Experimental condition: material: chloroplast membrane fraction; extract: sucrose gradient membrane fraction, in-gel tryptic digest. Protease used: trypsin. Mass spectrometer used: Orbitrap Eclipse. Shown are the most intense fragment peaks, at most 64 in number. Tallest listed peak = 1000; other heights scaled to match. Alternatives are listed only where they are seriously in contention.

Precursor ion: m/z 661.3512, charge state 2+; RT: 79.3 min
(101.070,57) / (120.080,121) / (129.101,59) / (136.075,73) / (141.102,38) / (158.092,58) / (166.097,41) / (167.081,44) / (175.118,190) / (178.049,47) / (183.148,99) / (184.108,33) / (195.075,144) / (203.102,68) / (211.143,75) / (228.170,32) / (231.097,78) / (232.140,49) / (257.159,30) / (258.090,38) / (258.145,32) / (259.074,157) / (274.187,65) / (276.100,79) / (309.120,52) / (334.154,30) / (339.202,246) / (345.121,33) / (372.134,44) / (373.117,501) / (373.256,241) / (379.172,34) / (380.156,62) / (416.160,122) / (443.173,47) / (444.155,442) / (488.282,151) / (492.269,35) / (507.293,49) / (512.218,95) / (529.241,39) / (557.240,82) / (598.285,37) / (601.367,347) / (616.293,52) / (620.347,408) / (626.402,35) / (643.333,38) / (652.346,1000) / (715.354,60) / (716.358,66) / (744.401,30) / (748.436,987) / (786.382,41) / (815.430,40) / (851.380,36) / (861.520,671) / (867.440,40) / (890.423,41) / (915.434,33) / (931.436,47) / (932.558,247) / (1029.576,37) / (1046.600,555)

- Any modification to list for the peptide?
  Yes - oxidation on M2.

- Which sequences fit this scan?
  QM(ox)NALFLDVVR [high]

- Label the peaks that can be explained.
  a1 (101.070), imm F (120.080), y1-NH3 (158.092), y1 (175.118), y2-NH3 (257.159), b2-H2O (258.090), b2-NH3 (259.074), y2 (274.187), b2 (276.100), b3-H2O (372.134), b3-NH3 (373.117), y3 (373.256), b4-H2O (443.173), b4-NH3 (444.155), y4 (488.282), b5-NH3 (557.240), y5 (601.367), precursor-H2O++ (652.346), y6 (748.436), y7 (861.520), b8-H2O (931.436), y8 (932.558), y9-NH3 (1029.576), y9 (1046.600)

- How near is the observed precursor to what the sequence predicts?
  m/z (calc) = 661.3503; error = +1.4 ppm.

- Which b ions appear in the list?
  b2.

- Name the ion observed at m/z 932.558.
  That peak, m/z 932.558, is y8: the last 8 residues (ALFLDVVR), charge 1+.